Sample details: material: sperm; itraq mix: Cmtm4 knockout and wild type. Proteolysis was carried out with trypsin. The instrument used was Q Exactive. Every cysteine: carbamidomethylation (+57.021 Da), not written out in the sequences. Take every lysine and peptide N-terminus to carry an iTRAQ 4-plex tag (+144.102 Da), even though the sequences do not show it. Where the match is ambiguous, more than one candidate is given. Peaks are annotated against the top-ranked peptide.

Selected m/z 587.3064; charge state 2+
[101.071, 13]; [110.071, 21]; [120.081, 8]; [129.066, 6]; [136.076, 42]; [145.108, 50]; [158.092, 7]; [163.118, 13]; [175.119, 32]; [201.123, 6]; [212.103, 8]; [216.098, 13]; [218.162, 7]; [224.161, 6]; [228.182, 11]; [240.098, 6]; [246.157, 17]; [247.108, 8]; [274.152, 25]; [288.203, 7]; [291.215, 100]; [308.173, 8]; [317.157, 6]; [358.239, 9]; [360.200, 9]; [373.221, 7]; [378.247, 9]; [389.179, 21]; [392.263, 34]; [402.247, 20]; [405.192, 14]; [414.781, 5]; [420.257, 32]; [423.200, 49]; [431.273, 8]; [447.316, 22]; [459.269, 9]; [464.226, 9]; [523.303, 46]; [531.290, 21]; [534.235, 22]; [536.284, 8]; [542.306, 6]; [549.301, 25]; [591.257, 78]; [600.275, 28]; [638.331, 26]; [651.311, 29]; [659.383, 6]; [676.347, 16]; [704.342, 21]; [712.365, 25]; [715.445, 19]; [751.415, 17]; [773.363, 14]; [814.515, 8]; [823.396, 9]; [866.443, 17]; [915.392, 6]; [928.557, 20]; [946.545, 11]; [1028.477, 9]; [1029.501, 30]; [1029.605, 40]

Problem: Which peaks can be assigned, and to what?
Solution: 136.08 = imm Y; 145.11 = intact tag; 291.22 = y1; 308.17 = b1; 392.26 = y2; 405.19 = b2-H2O; 423.20 = b2; 523.30 = y3; 536.28 = b3; 638.33 = y4; 651.31 = b4; 751.42 = y5; 866.44 = y6

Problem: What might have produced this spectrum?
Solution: YDIDMTK
Certainty: 99%

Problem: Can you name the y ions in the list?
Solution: y1, y2, y3, y4, y5 and y6.